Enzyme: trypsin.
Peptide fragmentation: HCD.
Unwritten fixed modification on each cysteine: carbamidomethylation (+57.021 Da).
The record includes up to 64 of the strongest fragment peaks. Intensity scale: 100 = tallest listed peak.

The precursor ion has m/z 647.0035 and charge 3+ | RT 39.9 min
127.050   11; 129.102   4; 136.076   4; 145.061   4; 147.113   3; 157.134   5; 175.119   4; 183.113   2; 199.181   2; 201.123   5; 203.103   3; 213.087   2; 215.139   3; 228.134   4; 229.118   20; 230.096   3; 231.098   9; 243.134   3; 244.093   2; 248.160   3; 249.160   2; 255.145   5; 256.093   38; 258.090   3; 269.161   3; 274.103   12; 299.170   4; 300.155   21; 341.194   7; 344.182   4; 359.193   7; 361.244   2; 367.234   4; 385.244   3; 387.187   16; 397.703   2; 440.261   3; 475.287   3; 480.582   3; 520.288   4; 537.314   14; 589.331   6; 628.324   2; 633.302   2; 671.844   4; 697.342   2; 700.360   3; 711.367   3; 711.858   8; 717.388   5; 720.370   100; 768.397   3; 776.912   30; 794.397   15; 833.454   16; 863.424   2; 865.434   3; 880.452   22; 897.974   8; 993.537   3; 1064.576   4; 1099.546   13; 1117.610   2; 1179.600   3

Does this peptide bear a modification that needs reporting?
Yes, namely carbamylation on the N-terminus.

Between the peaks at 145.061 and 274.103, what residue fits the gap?
That is a gap of 129.042, so it matches glutamate (E) (residue mass 129.043).

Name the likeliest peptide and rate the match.
1) [Carbamyl]-TELLPSRPHAPCPPAPR, 99%

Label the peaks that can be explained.
ion	m/z
b1	145.061
y1	175.119
EL-CO internal	215.139
PC-CO internal	230.096
EL internal	243.134
y2-NH3	255.145
b2-H2O	256.093
PC internal	258.090
y5++	269.161
b2	274.103
PSR internal	341.194
a3	359.193
b3	387.187
y7++	397.703
y4	440.261
y5-NH3	520.288
y5	537.314
y11++	628.324
y12++	671.844
y6	697.342
y13-H2O++	711.367
y13-NH3++	711.858
y13++	720.370
y14-NH3++	768.397
y14++	776.912
y7	794.397
y15++	833.454
y8	865.434
y16++	897.974
y10	1099.546

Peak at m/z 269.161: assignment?
At m/z 269.161 the ion is y5++, which denotes the last 5 residues (PPAPR), charge 2+.

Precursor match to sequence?
Theoretical m/z = 647.0037, thus error = -0.4 ppm.

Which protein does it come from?
AT-rich interactive domain-containing protein 1A (ARID1A, O14497), residues 1863 to 1879.